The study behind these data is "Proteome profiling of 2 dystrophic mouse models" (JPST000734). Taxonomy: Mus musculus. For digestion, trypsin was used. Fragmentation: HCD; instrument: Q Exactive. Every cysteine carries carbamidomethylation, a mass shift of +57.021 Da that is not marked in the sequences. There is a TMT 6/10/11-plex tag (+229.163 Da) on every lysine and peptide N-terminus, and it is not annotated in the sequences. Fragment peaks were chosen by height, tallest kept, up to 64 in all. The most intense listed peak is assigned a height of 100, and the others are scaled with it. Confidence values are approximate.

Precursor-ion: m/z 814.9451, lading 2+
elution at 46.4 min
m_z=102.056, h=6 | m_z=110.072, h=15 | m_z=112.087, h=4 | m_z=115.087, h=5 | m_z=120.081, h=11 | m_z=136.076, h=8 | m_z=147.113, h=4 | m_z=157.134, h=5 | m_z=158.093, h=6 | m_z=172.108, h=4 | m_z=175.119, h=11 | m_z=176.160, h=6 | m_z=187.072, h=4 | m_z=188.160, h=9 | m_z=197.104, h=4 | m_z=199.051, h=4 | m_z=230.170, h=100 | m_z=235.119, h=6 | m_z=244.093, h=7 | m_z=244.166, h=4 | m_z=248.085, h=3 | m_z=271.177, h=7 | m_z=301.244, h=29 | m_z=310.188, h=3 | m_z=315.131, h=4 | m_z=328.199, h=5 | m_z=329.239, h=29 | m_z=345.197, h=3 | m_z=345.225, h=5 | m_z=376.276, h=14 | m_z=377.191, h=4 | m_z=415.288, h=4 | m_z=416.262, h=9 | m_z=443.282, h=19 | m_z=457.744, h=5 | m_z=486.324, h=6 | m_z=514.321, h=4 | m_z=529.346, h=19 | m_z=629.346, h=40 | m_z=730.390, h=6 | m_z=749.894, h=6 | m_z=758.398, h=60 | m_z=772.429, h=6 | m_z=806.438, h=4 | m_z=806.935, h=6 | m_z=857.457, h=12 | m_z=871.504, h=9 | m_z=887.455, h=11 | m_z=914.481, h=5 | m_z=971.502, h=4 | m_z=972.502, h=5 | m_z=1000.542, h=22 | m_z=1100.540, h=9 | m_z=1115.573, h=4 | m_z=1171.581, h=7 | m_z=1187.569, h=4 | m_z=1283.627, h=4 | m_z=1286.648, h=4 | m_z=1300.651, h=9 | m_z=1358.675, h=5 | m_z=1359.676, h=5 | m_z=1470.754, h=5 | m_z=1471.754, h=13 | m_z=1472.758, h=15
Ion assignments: imm. E at 102.056 | imm. R-NH3 at 112.087 | internal AD at 187.072 | tag ion at 230.170 | internal GGE at 244.093 | y2-NH3 at 271.177 | a1 at 301.244 | internal GGEA at 315.131 | y3-NH3 at 328.199 | b1 at 329.239 | y3 at 345.225 | a2 at 415.288 | b2 at 443.282 | a3 at 486.324 | b3 at 514.321 | y5 at 529.346 | b4 at 629.346 | y8 at 772.429 | parent-NH3^2 at 806.438 | parent-NH3^2 isotope at 806.935 | b6 at 857.457 | y9 at 871.504 | b7 at 914.481 | b8 at 971.502 | b8 isotope at 972.502 | y10 at 1000.542 | b9 at 1100.540 | y11 at 1115.573 | b10 at 1171.581 | y13-NH3 at 1283.627 | y13 at 1300.651
Best match: VNADEVGGEALGRL, probability 0.99
Calculated mass: 1627.8732 Da
Mass error: +1.5 ppm
Matched intensity: 59%
Observed mass: 1627.876 Da
Specificity: one end was not made by the enzyme
Stretches of unproven order: G12-L14